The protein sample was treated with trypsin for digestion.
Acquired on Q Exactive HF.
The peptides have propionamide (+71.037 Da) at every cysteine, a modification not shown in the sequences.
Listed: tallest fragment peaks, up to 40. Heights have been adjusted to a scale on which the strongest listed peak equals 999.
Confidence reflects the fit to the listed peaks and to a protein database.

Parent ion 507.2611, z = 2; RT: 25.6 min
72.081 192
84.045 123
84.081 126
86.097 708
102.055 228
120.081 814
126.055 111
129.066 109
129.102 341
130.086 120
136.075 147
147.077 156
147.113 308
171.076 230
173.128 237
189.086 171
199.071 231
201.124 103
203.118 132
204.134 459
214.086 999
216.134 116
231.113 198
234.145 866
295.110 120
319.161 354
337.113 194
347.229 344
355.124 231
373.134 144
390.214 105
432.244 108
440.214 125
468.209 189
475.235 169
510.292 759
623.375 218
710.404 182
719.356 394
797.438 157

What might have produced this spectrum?
1) ESSSIYISK	99%

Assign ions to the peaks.
84.045 Imm-E-H2O | 84.081 Imm-K-NH3 | 86.097 Imm-L/I | 102.055 a(1) | 129.102 y(1)-H2O | 130.086 y(1)-NH3 | 136.075 Imm-Y | 147.113 y(1) | 173.128 int SI-CO | 189.086 a(2) | 199.071 b(2)-H2O | 201.124 int SI | 216.134 y(2)-H2O | 234.145 y(2) | 347.229 y(3) | 373.134 b(4)-H2O | 390.214 y(7)-H2O^2 | 510.292 y(4) | 623.375 y(5) | 710.404 y(6) | 797.438 y(7)

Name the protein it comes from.
UDP-glucose 6-dehydrogenase (UGDH, P12378), residues 347 to 355.

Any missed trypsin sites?
Missed cleavages: none.

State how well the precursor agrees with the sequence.
Calculation gives m/z 507.2611, hence an error of 0.0 ppm.